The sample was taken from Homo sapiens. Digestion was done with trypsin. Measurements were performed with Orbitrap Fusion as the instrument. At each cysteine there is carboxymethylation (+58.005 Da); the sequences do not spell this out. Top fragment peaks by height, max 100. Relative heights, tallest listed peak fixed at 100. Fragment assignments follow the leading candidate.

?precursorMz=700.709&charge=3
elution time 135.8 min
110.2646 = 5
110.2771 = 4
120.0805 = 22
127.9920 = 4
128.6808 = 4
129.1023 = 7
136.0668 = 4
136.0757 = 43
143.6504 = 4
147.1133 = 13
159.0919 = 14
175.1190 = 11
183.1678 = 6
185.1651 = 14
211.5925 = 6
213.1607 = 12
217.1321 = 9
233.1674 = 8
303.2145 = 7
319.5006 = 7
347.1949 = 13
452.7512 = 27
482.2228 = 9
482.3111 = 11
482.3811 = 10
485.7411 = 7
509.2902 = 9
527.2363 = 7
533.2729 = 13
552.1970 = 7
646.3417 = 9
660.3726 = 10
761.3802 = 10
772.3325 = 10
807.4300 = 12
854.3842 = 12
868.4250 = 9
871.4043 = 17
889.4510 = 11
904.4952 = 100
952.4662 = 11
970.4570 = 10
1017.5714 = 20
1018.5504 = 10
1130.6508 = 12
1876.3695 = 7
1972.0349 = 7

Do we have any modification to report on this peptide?
No, there is none to report.

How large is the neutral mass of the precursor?
Take the m/z, subtract 1.00728, multiply what remains by 3, and you get 2099.105 Da.

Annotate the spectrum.
immonium F	120.08
immonium W	159.09
y1	175.12
int. VL-28	185.17
int. VL	213.16
y2	303.21
y7^2	452.75
y8^2	509.29
y5	660.37
b6	772.33
y6	807.43
b7-17	854.38
b7	871.40
y7	904.50
b8-18	952.47
b8	970.46
y8	1017.57
y9	1130.65
y16	1972.03

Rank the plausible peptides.
#1 QQEWEAVVLIPFIDEKR (almost certain)